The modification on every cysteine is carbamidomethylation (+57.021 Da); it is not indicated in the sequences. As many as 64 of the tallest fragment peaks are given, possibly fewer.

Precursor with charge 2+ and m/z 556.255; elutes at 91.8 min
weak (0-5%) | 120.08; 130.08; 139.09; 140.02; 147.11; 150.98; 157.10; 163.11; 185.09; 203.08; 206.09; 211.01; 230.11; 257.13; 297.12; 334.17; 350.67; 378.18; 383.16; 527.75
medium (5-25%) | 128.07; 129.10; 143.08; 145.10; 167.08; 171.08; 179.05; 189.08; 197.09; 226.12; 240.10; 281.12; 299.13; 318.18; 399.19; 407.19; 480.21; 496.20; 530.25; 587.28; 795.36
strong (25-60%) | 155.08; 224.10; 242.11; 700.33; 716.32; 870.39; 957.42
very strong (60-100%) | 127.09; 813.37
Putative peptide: GPSGP[Oxidation]P[Oxidation]GPDGNK
Match confidence: fairly confident, 90%
Next best: -
Elemental formula: C45H70N14O19 | Calculated mass: 1110.4942 Da | Backbone bonds with an ion: 9 of 11 | Source protein: Collagen alpha-2(I) chain (COL1A2, P08123) | Residues: 610-621 | Stretches of unproven order: P8-D9, G10-N11
Annotation: {"a2": 127.09, "y1-H2O": 129.10, "y1-NH3": 130.08, "internal GP[Oxidation]-CO": 143.08, "y1": 147.11, "b2": 155.08, "internal PS-CO": 157.10, "internal PS-H2O": 167.08, "internal GP[Oxidation]": 171.08, "internal PS": 185.09, "b3-H2O": 224.10, "b3": 242.11, "b4-H2O": 281.12, "b4": 299.13, "y3": 318.18, "y7++": 350.67, "internal P[Oxidation]GPD": 383.16, "y8++": 407.19, "internal P[Oxidation]P[Oxidation]GPD": 496.20, "y11++": 527.75, "y5": 530.25, "y6": 587.28, "y7": 700.33, "y8-H2O": 795.36, "y8": 813.37, "y9": 870.39, "y10": 957.42}

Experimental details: The sample under study is from Homo sapiens. The protein sample was treated with trypsin for digestion. Source instrument: Q Exactive.